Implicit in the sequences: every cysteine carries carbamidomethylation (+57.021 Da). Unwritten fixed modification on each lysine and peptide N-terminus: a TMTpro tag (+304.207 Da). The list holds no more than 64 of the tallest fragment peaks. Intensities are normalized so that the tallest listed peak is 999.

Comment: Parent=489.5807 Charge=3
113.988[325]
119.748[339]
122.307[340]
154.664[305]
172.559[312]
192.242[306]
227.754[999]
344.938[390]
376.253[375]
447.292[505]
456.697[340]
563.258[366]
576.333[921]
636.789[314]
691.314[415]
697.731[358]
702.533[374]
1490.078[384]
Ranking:
- AAEAEQEMQR - 99%
Mods: only the fixed ones; Molecular formula: C53[13C]7H100N16[15N]2O22S; Precursor error: +3.2 ppm; Explained intensity: 34%; Cleavages seen: 5 of 9; Protein match: Merlin (NF2, P35240); Order taken from the database: A4-E5, E7-R10
Peak assignments:
576.333 b3
447.292 b2
691.314 y5
376.253 b1
563.258 y4

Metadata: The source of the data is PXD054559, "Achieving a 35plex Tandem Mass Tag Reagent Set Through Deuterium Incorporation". The sample was taken from Homo sapiens. Sample conditions: material: cells. Digest: trypsin. Fragmentation = HCD.